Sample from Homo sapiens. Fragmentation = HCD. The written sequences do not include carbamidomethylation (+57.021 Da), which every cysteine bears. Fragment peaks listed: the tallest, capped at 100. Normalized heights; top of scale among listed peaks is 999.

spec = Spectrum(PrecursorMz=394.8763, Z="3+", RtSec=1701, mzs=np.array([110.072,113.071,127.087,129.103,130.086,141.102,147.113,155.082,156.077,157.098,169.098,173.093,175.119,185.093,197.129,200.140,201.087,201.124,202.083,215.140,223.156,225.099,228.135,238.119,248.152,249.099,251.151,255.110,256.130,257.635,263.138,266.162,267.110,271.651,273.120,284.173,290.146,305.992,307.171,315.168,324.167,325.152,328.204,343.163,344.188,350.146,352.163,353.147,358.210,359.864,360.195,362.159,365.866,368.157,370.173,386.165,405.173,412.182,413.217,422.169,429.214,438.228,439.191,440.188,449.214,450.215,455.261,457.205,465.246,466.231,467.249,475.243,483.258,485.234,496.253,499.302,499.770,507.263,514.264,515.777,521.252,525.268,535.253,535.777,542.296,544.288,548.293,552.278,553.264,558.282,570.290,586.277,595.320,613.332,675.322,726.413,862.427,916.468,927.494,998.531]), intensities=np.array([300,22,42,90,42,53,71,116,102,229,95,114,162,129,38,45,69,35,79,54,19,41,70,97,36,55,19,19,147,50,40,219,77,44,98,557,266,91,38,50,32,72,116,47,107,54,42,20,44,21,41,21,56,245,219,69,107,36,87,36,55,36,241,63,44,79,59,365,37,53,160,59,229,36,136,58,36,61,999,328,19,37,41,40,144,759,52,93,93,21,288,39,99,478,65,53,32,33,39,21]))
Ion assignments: 147.113 [y1 +K], 284.173 [y2 +H], 413.217 [y3 +E], 514.264 [y4 +T], 257.635 [y4^2], 613.332 [y5 +V], 307.171 [y5^2], 726.413 [y6 +I], 927.494 [y8 +SN], 998.531 [y9 +A], 499.770 [y9^2], 548.293 [y10^2 +P], 365.866 [y10^3], 185.093 [b2 +SP], 256.130 [b3 +A], 343.163 [b4 +S], 457.205 [b5 +N], 570.290 [b6 +I], 129.103 [y1-H2O], 130.086 [y1-NH3], 266.162 [y2-H2O], 496.253 [y4-H2O], 595.320 [y5-H2O], 238.119 [b3-H2O], 325.152 [b4-H2O], 439.191 [b5-H2O], 552.278 [b6-H2O], 553.264 [b6-NH3], 157.098 [a2], 228.135 [a3], 315.168 [a4], 429.214 [a5], 542.296 [a6], 141.102 [PA-CO internal], 169.098 [PA internal], 201.124 [VT internal], 202.083 [SN internal], 249.099 [EH-H2O internal], 255.110 [ASN-H2O internal], 267.110 [EH internal], 273.120 [ASN internal], 350.146 [TEH-H2O internal], 368.157 [TEH internal], 370.173 [PASN internal], 483.258 [PASNI internal], 110.072 [immonium H]
Peptide candidates:
- SPASNIVTEHK [99%]
Chemical formula: C50H83N15O18; Theoretical neutral mass: 1181.6041 Da; Mass error: +2.5 ppm; Intensity explained: 62%; Bond coverage: 10 of 10; Protein match: Gametocyte-specific factor 1 (GTSF1, Q8WW33); Order taken from the database: none